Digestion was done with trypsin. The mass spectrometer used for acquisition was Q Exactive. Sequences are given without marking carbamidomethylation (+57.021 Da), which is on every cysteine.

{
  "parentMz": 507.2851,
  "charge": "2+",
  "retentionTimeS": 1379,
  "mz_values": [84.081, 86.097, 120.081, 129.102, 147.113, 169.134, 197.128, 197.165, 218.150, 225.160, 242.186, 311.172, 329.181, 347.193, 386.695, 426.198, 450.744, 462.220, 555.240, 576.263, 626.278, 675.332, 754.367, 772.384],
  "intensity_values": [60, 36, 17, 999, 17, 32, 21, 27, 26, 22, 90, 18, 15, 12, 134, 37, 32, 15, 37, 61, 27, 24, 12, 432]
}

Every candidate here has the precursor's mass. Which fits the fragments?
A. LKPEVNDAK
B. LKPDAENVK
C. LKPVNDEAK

The answer is C. Matched ions (b and y): 7 for A, 6 for B and 10 for C.

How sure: very strong, 99%
Assigned peaks: 84.081 -> imm(K-NH3); 86.097 -> imm(L/I); 129.102 -> y(1)-H2O; 147.113 -> y(1); 169.134 -> int(PV-CO); 197.128 -> int(PV); 218.150 -> y(2); 225.160 -> b(2)-NH3; 242.186 -> b(2); 311.172 -> int(PVN); 329.181 -> y(3)-H2O; 347.193 -> y(3); 386.695 -> y(7)++; 426.198 -> int(PVND); 450.744 -> y(8)++; 462.220 -> y(4); 555.240 -> int(PVNDE); 576.263 -> y(5); 626.278 -> int(PVNDEA); 675.332 -> y(6); 754.367 -> y(7)-H2O; 772.384 -> y(7)